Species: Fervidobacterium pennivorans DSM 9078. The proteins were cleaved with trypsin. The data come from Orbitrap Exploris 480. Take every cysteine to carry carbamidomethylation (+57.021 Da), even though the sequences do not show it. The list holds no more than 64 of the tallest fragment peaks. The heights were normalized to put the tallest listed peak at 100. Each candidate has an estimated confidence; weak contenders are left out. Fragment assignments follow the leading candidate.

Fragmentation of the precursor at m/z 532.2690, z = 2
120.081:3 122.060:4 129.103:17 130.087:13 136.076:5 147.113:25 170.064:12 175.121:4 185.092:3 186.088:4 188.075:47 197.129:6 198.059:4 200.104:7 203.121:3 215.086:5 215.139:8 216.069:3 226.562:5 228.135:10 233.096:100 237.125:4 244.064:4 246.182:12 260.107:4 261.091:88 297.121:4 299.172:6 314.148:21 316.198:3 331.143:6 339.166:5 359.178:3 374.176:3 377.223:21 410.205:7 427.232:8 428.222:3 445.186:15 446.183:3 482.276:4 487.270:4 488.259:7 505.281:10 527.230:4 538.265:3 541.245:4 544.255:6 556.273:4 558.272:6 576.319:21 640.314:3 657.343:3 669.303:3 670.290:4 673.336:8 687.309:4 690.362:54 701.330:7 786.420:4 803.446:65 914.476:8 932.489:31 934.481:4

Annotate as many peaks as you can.
a2	233.096
b2	261.091
y7	803.446
y6	690.362
y8	932.489
y1	147.113
internal NAQ	314.148
y5	576.319
y3	377.223
y1-H2O	129.103
internal NAQM	445.186
y1-NH3	130.087
y2	246.182
y4	505.281
internal IN	228.135
y6-NH3	673.336
y8-H2O	914.476
internal INAQ	427.232
internal AQ	200.104
y4-NH3	488.259
internal INA	299.172
internal AQM	331.143
internal NA	186.088
b5-H2O	541.245
y7-NH3	786.420
b6-NH3	670.290
b6	687.309
internal QM	260.107
y4-H2O	487.270
internal QMV	359.178
b3	374.176
b6-H2O	669.303

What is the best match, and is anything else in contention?
1. MEINAQMVK [firm, 99%]

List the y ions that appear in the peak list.
y1, y2, y3, y4, y5, y6, y7 and y8.